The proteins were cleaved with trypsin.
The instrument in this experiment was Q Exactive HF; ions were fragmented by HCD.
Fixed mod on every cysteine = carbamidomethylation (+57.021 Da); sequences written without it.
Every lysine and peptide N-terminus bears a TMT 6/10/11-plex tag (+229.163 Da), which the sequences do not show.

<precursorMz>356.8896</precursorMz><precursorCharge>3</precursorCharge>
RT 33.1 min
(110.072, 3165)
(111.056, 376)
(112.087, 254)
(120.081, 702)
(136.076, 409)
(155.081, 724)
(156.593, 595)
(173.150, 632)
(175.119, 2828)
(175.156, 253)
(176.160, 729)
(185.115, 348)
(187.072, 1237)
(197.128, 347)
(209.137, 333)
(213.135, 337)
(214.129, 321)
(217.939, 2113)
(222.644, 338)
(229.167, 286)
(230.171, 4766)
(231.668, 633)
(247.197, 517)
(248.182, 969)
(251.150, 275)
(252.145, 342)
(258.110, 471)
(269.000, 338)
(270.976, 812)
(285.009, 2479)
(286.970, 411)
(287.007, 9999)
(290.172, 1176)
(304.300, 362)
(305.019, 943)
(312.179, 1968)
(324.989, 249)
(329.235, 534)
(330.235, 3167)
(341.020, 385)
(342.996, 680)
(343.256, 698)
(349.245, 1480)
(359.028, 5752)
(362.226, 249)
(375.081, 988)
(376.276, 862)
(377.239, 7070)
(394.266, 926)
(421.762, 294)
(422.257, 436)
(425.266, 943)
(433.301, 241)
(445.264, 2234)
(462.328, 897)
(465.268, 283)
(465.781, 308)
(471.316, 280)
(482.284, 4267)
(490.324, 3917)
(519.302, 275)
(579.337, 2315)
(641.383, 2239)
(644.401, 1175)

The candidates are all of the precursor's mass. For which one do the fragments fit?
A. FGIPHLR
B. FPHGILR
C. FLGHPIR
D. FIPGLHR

D fits best. b and y ions matched: 5 for A, 2 for B, 5 for C and 11 for D.

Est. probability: 0.99
Fragment assignments:
ion	m/z
Imm-H	110.072
Imm-R-NH3	112.087
Imm-F	120.081
y(2) 2+	156.593
y(1)	175.119
y(3) 2+	213.135
tag ion	230.171
y(5) 2+	290.172
y(2)	312.179
a(1)	349.245
b(1)	377.239
y(3)	425.266
a(2)	462.328
y(4)	482.284
b(2)	490.324
y(5)	579.337
b(4)	644.401